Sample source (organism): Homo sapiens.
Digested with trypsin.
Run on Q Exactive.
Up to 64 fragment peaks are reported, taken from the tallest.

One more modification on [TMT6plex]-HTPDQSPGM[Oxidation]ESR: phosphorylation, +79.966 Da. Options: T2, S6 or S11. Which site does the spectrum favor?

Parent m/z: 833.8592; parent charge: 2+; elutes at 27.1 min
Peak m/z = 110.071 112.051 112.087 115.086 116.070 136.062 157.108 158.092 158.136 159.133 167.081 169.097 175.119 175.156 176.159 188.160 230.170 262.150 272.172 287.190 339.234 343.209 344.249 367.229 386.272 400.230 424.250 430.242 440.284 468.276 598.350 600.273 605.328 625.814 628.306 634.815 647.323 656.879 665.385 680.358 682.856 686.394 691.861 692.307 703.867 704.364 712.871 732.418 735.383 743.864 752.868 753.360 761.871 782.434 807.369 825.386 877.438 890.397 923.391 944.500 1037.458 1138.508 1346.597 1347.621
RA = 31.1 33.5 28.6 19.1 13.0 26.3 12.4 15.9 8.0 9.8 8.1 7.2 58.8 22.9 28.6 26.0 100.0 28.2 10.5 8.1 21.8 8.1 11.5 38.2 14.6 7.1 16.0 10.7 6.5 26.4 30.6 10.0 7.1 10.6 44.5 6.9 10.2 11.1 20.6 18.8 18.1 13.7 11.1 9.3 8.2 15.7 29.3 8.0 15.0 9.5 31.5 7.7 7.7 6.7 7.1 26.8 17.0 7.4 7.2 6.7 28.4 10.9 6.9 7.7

Evidence: b(2) at 468.276 and b(4) at 680.358. Fits S6. Does not fit T2. On the basis of y(2) at 262.150 and y(6) at 692.307, the site that fits is S6, not S11. site: S6 | peptide: [TMT6plex]-HTPDQS[Phospho]PGM[Oxidation]ESR.

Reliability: very strong, 99%
Identified fragments: 175.119 (y(1)) | 262.150 (y(2)) | 692.307 (y(6)) | 367.229 (b(1)) | 468.276 (b(2)) | 680.358 (b(4)) | 157.108 (y(1)-H2O) | 158.092 (y(1)-NH3) | 628.306 (y(6)-CH4SO) | 877.438 (b(6)-H3PO4) | 339.234 (a(1)) | 440.284 (a(2)) | 110.071 (immonium H) | 112.087 (immonium R-NH3) | 230.170 (intact tag)